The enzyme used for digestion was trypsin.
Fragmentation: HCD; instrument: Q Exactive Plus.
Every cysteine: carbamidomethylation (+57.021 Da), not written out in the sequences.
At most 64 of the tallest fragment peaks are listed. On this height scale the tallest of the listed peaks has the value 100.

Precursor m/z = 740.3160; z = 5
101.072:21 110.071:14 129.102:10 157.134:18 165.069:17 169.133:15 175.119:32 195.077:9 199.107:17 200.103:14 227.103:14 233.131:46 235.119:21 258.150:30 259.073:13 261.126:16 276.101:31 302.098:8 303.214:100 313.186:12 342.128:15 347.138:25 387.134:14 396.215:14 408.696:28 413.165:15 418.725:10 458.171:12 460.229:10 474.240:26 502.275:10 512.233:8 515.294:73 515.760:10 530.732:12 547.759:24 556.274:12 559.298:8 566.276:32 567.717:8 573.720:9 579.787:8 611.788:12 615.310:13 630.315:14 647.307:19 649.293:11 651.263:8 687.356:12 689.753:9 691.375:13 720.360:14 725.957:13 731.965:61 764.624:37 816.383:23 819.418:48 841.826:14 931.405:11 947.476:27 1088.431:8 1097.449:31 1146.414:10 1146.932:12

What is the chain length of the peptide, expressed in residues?
Its length is 33 residues.

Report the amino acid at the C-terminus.
R, that is, arginine.

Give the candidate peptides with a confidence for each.
* M[+15.9949]LPHAPGVQM[+15.9949]QAIPEDAVHEDS[+79.9663]GDEDGEDPDKR [99%]

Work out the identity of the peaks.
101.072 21 immonium Q
110.071 14 immonium H
129.102 10 unassigned
157.134 18 unassigned
165.069 17 unassigned
169.133 15 unassigned
175.119 32 y1
195.077 9 unassigned
199.107 17 internal PE-CO
200.103 14 internal QA
227.103 14 internal PE
233.131 46 a2
235.119 21 internal PH
258.150 30 y4++
259.073 13 unassigned
261.126 16 b2
276.101 31 internal QM[+15.9949]
302.098 8 internal GDE
303.214 100 y2
313.186 12 internal QAI
342.128 15 internal PED
347.138 25 internal M[+15.9949]QA
387.134 14 unassigned
396.215 14 unassigned
408.696 28 y7++
413.165 15 internal PEDA
418.725 10 unassigned
458.171 12 unassigned
460.229 10 internal PHAPG
474.240 26 b9++
502.275 10 b5-CH4SO
512.233 8 internal PEDAV
515.294 73 y4
515.760 10 unassigned
530.732 12 y9++
547.759 24 b10++
556.274 12 unassigned
559.298 8 internal PHAPGV
566.276 32 b5
567.717 8 unassigned
573.720 9 unassigned
579.787 8 unassigned
611.788 12 b11++
615.310 13 unassigned
630.315 14 y5
647.307 19 b12++
649.293 11 internal PEDAVH
651.263 8 y12-H3PO4++
687.356 12 unassigned
689.753 9 unassigned
691.375 13 unassigned
720.360 14 unassigned
725.957 13 unassigned
731.965 61 unassigned
764.624 37 y20+++
816.383 23 y7
819.418 48 b8
841.826 14 y15-H3PO4++
931.405 11 y8
947.476 27 b9
1088.431 8 unassigned
1097.449 31 y20-H3PO4++
1146.414 10 unassigned
1146.932 12 unassigned